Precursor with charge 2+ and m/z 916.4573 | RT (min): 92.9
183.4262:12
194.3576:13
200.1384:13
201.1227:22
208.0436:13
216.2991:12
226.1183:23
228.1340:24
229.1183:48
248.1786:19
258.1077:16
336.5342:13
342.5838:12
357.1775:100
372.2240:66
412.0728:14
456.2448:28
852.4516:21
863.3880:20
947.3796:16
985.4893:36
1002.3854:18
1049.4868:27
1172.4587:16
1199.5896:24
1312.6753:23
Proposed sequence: VEQVIDVSVSGEAM[Oxidation]PQK (prob. 90%)
Mods: oxidation on M14
Calculated monoisotopic mass: 1830.9033 Da
Mass error: -1.8 ppm
Matched intensity: 76%
Bonds covered: 6 of 16
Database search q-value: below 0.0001
Source protein: DUF1015 domain-containing protein (CT0137, Q8KG31)
Organism: Chlorobaculum tepidum
Peak annotations:
m/z 200.14: int QV-CO
m/z 201.12: a2
m/z 226.12: int PQ
m/z 228.13: int QV
m/z 229.12: b2
m/z 258.11: int EQ
m/z 357.18: b3
m/z 372.22: y3
m/z 456.24: b4
m/z 852.45: b8-H2O
m/z 863.39: y8
m/z 985.49: y10-CH4SO
m/z 1049.49: y10
m/z 1199.59: y12-CH4SO
m/z 1312.68: y13-CH4SO

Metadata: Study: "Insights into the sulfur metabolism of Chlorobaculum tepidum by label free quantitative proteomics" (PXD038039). The sample comes from Chlorobaculum tepidum TLS. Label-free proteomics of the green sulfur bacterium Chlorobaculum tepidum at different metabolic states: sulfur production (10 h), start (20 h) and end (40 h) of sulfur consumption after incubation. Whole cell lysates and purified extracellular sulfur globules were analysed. Proteins were subjected to digestion with trypsin. The spectra were recorded with HCD fragmentation.